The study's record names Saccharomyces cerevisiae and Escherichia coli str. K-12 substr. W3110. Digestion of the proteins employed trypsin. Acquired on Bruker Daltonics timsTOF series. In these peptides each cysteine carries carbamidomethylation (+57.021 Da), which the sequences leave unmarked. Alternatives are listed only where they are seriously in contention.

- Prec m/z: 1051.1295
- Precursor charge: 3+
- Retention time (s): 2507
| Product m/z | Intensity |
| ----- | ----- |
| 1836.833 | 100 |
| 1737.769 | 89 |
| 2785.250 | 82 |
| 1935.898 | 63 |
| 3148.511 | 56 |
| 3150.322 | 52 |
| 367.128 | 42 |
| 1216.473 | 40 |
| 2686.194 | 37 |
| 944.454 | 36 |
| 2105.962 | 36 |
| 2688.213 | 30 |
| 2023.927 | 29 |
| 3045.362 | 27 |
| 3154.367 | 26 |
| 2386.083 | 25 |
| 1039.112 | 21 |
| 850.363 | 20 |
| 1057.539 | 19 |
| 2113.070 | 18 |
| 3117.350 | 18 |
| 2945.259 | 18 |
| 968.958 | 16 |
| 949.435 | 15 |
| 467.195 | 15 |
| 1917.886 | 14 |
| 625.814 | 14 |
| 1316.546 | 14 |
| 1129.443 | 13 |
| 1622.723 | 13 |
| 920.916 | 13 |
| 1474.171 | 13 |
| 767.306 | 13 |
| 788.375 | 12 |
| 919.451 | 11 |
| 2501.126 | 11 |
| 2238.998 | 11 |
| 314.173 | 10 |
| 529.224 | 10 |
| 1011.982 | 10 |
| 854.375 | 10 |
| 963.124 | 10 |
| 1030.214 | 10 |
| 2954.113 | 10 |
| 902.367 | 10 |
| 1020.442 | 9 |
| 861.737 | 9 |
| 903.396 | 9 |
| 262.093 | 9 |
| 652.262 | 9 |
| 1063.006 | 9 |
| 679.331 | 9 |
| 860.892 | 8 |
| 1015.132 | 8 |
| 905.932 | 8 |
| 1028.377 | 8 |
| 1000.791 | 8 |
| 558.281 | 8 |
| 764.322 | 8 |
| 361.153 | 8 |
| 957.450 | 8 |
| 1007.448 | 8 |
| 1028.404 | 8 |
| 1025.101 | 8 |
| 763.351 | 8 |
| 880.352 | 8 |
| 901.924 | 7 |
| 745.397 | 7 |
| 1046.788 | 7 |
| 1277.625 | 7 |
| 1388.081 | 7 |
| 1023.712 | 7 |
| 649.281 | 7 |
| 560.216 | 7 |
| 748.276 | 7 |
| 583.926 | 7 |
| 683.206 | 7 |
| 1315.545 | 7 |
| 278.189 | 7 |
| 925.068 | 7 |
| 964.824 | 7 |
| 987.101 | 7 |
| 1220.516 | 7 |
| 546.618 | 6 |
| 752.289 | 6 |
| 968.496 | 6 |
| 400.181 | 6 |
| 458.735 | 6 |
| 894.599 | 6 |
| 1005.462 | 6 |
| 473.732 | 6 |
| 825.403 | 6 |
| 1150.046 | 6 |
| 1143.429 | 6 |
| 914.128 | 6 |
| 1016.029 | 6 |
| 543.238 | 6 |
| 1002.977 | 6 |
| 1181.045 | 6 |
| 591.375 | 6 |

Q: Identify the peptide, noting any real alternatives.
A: AAAEGEMKGVLGYTEDDVVSTDFNGEVCTS 0.99

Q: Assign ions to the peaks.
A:
y3	367.128
y6	652.262
y9	1028.404
y10	1129.443
y11	1216.473
y12	1315.545
b5	400.181
b6	529.224
b8	788.375
b10	944.454
b11	1057.539
b13	1277.625
b16	1622.723
b17	1737.769
b18	1836.833
b19	1935.898
b20++	1011.982
b22	2238.998
b23	2386.083
b26	2686.194
b27	2785.250
b28	2945.259
b19-H2O	1917.886
b20-H2O++	1002.977
b21-H2O	2105.962
int(DVV)	314.173
int(VCT)	361.153

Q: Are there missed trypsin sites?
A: Yes, 1: after K8.

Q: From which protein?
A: Glyceraldehyde-3-phosphate dehydrogenase A (gapA, P0A9B4, Escherichia coli), residues 262 to 291.